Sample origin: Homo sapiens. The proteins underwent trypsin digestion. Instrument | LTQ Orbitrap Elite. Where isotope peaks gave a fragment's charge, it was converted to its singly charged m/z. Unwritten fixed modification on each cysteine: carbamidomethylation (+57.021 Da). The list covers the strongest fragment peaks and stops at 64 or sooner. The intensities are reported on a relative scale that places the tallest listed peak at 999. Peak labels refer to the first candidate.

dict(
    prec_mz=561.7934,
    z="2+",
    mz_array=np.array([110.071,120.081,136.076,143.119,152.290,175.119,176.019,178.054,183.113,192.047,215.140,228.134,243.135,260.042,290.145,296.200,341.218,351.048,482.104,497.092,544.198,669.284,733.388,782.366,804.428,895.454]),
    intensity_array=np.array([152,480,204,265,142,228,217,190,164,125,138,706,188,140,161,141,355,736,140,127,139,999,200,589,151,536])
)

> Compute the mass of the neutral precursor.
From (m/z − 1.00728) × 2 we get 1121.572 Da.

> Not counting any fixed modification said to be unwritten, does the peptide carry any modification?
None.

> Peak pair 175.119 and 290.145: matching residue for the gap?
The spacing of 115.026 matches aspartate (D), whose residue mass is 115.027.

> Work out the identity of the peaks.
175.12 y_1 +R | 290.15 y_2 +D | 669.28 y_5 +TYD | 782.37 y_6 +I | 895.45 y_7 +L | 228.13 b_2 +IN | 341.22 b_3 +L | 215.14 int. IT | 136.08 immonium Y

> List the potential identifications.
INLITYDDR (secure)